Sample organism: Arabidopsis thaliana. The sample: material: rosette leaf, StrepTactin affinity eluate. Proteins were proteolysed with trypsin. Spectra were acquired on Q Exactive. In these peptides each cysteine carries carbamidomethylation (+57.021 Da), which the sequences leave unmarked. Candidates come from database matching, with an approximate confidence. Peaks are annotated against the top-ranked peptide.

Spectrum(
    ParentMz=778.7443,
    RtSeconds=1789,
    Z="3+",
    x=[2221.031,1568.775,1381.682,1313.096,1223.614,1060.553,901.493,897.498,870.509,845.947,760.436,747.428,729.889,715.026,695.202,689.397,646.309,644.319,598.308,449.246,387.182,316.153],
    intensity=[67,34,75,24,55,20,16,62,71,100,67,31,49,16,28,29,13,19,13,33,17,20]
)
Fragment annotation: 689.397 -> y6+ | 760.436 -> y7+ +A | 897.498 -> y8+ +H | 449.246 -> y8++ | 1060.553 -> y9+ +Y | 1223.614 -> y10+ +Y | 1381.682 -> y12+ +SA | 845.947 -> y15++ +PIV | 316.153 -> b3+ +SDI | 387.182 -> b4+ +A | 644.319 -> b6+ +KE
Proposed peptides: {"SDIAKEPIVSAYYHASIVSQR": 0.90}
Mods: none
Formula: C104H164N28O33
Calculated monoisotopic mass: 2333.2016 Da
Matched intensity: 58%
Backbone bonds with an ion: 9 of 20
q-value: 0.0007
Order not shown by the fragments: S1-I3, K5-E6, P7-V9, S10-A11, S16-R21